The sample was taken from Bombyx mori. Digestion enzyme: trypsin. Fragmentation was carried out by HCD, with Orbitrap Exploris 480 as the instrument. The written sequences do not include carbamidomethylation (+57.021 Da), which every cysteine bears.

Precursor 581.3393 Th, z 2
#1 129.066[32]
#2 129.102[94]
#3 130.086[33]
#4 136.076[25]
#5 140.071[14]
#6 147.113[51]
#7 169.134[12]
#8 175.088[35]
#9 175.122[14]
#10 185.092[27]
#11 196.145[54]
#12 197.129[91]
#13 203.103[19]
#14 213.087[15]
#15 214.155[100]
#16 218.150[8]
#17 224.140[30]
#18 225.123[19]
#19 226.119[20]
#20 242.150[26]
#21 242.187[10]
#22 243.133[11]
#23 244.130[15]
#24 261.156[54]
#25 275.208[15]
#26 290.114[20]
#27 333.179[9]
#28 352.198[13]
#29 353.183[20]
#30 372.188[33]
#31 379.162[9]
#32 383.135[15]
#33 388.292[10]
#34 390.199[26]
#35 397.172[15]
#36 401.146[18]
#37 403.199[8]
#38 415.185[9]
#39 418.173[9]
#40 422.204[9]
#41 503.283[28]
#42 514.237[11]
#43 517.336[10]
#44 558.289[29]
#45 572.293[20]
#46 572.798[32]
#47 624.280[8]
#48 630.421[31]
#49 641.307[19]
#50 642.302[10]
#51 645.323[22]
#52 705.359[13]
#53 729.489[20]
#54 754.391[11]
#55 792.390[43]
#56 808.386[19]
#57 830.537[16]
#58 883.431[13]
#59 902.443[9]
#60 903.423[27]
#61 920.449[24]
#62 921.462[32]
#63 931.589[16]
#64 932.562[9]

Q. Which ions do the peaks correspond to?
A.
147.113	y1+ +K
275.208	y2+ +K
388.292	y3+ +L
517.336	y4+ +E
630.421	y5+ +L
729.489	y6+ +V
830.537	y7+ +T
931.589	y8+ +T
129.102	y1-H2O+
130.086	y1-NH3+
213.087	b2-H2O+
415.185	b4-H2O+
203.103	a2+

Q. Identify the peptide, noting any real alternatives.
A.
#1 ETTTVLELKK 99%

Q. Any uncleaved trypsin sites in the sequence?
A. Missed sites: 1, after K9.

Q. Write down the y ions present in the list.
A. y1, y2, y3, y4, y5, y6, y7 and y8.

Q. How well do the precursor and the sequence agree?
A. Error in ppm: -1.0 (calculated m/z 581.3399).